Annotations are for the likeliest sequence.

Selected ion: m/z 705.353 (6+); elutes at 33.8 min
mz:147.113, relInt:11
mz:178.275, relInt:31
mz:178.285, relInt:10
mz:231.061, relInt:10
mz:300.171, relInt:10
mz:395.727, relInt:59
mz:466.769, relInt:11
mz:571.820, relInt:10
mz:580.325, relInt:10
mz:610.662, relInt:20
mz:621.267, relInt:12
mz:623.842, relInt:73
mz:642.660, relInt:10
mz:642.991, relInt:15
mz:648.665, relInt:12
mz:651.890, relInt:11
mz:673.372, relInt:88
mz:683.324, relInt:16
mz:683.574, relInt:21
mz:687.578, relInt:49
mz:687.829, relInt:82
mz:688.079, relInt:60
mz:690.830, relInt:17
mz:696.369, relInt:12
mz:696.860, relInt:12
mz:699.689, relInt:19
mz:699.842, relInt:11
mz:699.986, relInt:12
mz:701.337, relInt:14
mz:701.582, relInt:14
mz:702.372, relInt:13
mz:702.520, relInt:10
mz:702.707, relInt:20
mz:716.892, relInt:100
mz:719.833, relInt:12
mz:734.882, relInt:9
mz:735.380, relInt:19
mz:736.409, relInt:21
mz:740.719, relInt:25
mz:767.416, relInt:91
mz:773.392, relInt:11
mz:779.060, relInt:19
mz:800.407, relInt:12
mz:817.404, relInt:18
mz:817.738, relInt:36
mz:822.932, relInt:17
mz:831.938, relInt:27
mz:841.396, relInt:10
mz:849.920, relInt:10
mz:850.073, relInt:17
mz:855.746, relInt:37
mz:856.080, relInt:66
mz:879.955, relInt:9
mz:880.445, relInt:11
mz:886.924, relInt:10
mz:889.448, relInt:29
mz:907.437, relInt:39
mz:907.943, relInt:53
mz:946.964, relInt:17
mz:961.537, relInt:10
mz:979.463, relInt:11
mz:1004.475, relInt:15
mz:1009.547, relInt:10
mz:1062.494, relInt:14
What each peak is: 147.113 y1 | 580.325 y10++ | 623.842 y11++ | 673.372 y12++ | 716.892 y13++ | 767.416 y14++ | 831.938 y15++ | 889.448 y16++ | 946.964 y17++ | 1004.475 y18++ | 736.409 b6 | 466.769 b8++ | 1009.547 b18++ | 702.372 b19+++ | 740.719 b20+++ | 779.060 b21+++ | 817.404 b22+++ | 855.746 b23+++ | 822.932 y15-H2O++ | 880.445 y16-H2O++ | 702.520 prec-NH3^6 | 231.061 internal DD | 702.707 b19+++ M+1 | 817.738 b22+++ M+1 | 856.080 b23+++ M+1
Ranking:
1. KTQQLHPVLQKPSVFGNDSDDDDETSVSESLQREAAKK, probability 0.90
Modifications: none
Molecular formula: C178H288N52O67
Theoretical neutral mass: 4226.0727 Da
Bonds covered: 14 of 37
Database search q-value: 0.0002

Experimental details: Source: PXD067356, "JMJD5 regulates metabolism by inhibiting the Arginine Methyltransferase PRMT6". The study covers Homo sapiens and Mus musculus. Sample details: genotype: JMJD5 catalytically dead mutant. The digestion used trypsin. The spectra come from Orbitrap Fusion Lumos, and fragmentation was by HCD.